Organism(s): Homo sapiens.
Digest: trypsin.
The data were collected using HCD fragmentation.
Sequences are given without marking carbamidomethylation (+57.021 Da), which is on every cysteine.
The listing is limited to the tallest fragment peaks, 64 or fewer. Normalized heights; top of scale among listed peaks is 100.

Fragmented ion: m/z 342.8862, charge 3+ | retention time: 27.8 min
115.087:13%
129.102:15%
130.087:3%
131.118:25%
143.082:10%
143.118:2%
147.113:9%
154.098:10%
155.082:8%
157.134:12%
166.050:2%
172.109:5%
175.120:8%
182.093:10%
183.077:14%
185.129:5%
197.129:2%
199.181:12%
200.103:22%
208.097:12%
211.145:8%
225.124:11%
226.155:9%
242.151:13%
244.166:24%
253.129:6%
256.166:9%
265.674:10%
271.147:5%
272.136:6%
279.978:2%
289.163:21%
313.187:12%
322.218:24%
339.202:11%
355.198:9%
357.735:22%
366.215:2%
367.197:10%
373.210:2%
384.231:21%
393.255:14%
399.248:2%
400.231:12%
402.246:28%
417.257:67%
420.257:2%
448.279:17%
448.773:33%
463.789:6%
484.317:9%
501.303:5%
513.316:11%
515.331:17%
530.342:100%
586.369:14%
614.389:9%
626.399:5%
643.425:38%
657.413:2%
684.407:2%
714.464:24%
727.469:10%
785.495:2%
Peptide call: LQAALINRK
Confidence in the match: 99%
Mods: none | Precursor error: +2.1 ppm | Explained intensity: 59% | Backbone bonds with an ion: 6 of 8 | Species: Homo sapiens
Peak identities: {"147.11": "y1", "417.26": "y3", "530.34": "y4", "265.67": "y4++", "643.43": "y5", "322.22": "y5++", "714.46": "y6", "357.74": "y6++", "785.50": "y7", "393.26": "y7++", "242.15": "b2", "313.19": "b3", "129.10": "y1-H2O", "130.09": "y1-NH3", "399.25": "y3-H2O", "400.23": "y3-NH3", "513.32": "y4-NH3", "626.40": "y5-NH3", "448.77": "y8-NH3++", "225.12": "b2-NH3", "366.22": "b4-H2O", "367.20": "b4-NH3", "115.09": "internal AA-CO", "143.08": "internal AA", "157.13": "internal AL-CO", "172.11": "internal QA-CO", "185.13": "internal AL", "200.10": "internal QA", "256.17": "internal AAL"}
Likely co-fragmented peptide: VAQILKEPK (3+), giving y2 244.17, y3 373.21, y4 501.30, y5 614.39, y6 727.47